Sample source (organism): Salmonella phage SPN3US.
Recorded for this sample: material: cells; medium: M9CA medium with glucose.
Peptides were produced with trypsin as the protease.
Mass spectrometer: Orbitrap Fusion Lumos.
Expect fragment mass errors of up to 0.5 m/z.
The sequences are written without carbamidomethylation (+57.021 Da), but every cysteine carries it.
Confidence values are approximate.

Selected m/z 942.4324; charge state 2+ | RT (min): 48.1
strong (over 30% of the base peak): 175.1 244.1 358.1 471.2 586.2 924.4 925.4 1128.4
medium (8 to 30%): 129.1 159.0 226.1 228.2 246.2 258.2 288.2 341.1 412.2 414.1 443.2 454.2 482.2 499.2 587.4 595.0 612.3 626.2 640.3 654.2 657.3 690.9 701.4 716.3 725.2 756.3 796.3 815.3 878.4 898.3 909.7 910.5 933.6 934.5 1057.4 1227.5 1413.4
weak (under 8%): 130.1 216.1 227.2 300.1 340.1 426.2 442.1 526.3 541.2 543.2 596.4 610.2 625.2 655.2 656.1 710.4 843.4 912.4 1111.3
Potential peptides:
1. NENLWVANQNDPNEAR (confident, 99%)
Modified residues: none; Formula: C78H118N26O29; Calculated monoisotopic mass: 1882.8558 Da; Explained intensity: 59%; Backbone bonds with an ion: 11 of 15; Residues whose order the peaks leave open: N1-E2, N8-Q9, P12-E14
Annotated peaks: 175.1 -> y1, 246.2 -> y2, 586.2 -> y5, 701.4 -> y6, 815.3 -> y7, 1057.4 -> y9, 1128.4 -> y10, 1227.5 -> y11, 244.1 -> b2, 358.1 -> b3, 471.2 -> b4, 657.3 -> b5, 756.3 -> b6, 228.2 -> y2-H2O, 1111.3 -> y10-NH3, 226.1 -> b2-H2O, 340.1 -> b3-H2O, 341.1 -> b3-NH3, 454.2 -> b4-NH3, 640.3 -> b5-NH3, 924.4 -> b8-NH3, 216.1 -> a2, 443.2 -> a4, 933.6 -> p-H2O²⁺, 159.0 -> Imm-W, 587.4 -> y5 M+1